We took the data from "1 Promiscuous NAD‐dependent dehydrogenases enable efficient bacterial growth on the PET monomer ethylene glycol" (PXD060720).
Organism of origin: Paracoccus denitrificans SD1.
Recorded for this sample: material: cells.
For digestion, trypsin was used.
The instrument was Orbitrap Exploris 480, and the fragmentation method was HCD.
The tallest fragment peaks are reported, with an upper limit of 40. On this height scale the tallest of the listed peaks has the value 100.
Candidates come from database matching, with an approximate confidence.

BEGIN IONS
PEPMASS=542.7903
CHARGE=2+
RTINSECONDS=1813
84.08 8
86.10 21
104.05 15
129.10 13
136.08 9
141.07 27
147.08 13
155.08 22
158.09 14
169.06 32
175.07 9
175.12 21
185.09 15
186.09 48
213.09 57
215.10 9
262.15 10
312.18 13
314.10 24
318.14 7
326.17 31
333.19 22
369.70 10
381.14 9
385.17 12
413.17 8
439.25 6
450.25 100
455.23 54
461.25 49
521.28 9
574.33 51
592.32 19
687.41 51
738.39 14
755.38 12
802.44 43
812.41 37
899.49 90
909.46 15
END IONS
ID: ANPDLLQASR [99%]
Mods: none
Molecular formula: C45H77N15O16
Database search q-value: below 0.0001
Taxon: Paracoccus denitrificans
Observed mass: 1083.566 Da
Residues whose order the peaks leave open: A1-N2
Peak annotations: y1 175.12; y2 262.15; y3 333.19; y4 461.25; y5 574.33; y6 687.41; y7 802.44; y8 899.49; y8++ 450.25; b2 186.09; b2-NH3 169.06; b4-NH3 381.14; a2 158.09; PD-CO internal 185.09; PD internal 213.09; PDL internal 326.17; PDLL internal 439.25; imm. L/I 86.10
Probable second peptide in the scan: SSPGYAQAFR (2+), giving b2 175.07; y4 521.28; y5 592.32; y6 755.38; y7 812.41; y8 909.46